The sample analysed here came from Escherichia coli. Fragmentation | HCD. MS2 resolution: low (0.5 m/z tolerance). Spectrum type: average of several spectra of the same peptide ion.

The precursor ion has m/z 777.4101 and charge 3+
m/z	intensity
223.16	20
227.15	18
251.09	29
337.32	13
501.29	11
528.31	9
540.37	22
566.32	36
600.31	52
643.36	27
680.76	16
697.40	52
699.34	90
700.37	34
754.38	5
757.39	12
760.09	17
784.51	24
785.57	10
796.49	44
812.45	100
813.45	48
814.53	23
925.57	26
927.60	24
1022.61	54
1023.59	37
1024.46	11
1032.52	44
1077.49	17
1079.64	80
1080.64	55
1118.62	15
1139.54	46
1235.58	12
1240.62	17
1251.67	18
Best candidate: N(+0.98)YHIAVLPGDGIGPEVMTQAL(+6.02)K
Reliability: confident
Also possible: -
PTMs: deamidation on N1 and a heavy SILAC label on L21 | Monoisotopic mass: 2329.2083 Da | Bonds covered: 10 of 21 | From protein: 3-isopropylmalate dehydrogenase (leuB, P30125) | Residues whose order the peaks leave open: N1-A5, P8-I12, T18-Q19, A20-K22
Annotation:
a2	251.09
y3	337.32
a4	501.29
y10++	540.37
y5	566.32
b5	600.31
y6	697.40
b6	699.34
b6 M+1	700.37
y15++	760.09
a7	784.51
y7	796.49
b7	812.45
b7 M+1	813.45
y8	925.57
y9	1022.61
y9 M+1	1023.59
y10	1079.64
y10 M+1	1080.64
b12	1251.67